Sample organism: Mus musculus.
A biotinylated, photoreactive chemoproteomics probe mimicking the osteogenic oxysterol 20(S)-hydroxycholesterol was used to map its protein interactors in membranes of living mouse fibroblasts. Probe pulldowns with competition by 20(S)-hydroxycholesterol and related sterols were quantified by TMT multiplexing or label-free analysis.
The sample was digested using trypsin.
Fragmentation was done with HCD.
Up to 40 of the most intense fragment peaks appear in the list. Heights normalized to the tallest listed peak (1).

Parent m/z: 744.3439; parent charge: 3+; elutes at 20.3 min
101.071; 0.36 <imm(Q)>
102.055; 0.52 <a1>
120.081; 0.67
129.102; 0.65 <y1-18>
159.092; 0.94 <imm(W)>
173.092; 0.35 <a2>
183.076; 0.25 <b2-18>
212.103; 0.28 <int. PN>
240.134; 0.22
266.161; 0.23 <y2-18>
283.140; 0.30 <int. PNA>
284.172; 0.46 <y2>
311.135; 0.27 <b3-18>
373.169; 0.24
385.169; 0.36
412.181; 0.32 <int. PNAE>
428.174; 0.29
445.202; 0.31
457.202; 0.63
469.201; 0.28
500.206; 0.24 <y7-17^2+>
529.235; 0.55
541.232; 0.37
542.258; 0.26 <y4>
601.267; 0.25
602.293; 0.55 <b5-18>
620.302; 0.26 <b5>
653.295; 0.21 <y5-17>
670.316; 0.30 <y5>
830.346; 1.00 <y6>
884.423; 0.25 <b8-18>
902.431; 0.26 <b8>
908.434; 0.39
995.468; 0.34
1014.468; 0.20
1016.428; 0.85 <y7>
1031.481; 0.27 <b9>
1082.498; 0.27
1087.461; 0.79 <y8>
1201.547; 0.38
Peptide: EAQKYPNAELAWC[Carbamidomethyl]QEEHK
ID confidence: 99%
Other candidates: none
Formula: C97H143N27O32S | Calculated monoisotopic mass: 2230.0113 Da | Mass error: -0.6 ppm | Intensity explained: 64% | Backbone bonds with an ion: 9 of 17 | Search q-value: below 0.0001 | Protein's organism: Mus musculus